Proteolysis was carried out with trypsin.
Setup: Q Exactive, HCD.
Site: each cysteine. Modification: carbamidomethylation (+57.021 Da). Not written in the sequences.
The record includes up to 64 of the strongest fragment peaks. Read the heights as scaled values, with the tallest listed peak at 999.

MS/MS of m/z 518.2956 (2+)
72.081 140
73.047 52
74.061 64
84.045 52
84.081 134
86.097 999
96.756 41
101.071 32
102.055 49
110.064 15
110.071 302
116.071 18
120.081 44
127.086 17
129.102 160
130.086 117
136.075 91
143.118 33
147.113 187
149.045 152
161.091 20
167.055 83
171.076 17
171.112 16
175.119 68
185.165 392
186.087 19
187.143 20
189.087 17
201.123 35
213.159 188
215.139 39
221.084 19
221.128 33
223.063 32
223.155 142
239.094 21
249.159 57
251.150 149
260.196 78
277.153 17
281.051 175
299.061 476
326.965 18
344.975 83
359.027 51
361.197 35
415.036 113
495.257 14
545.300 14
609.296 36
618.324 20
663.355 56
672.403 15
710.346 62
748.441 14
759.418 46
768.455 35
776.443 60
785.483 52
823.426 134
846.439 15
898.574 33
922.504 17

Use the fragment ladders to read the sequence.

Precursor neutral mass is 1034.577 Da (m/z 518.2956, charge state 2+).

The y series is read from the C-terminus and starts from water plus a proton (19.018):
y1 147.113: +128.095 = K
y(n) 495.257: +348.144 = a stretch that the mass alone does not identify
y(n) 609.296: +114.039 = N
y(n) 710.346: +101.050 = T
y(n) 823.426: +113.080 = L/I
y(n) 922.504: +99.078 = V
Intact peptide (MH+) less the final y ion: 113.08 = L/I

Result: LVLTN[348.144]K, incomplete where a mass is shown. Read L as L or I.

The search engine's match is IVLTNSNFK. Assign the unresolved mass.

SNF weighs 348.143, for the gap of 348.144.
Calculated mass 1034.576 Da; observed 1034.577 Da.

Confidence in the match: confident, 99%
Peak labels: 72.081 = immonium V | 74.061 = immonium T | 84.081 = immonium K-NH3 | 86.097 = immonium L/I | 120.081 = immonium F | 129.102 = y1-H2O | 130.086 = y1-NH3 | 147.113 = y1 | 185.165 = a2 | 187.143 = int LT-CO | 213.159 = b2 | 215.139 = int LT | 277.153 = y2-NH3 | 495.257 = y4 | 609.296 = y5 | 710.346 = y6 | 823.426 = y7 | 922.504 = y8
Probable second peptide in the scan: HLQNIGLLK, charge 2, m/z 518.32; its peaks: 251.150 = b2 | 260.196 = y2 | 663.355 = b6 | 776.443 = b7 | 785.483 = y7 | 898.574 = y8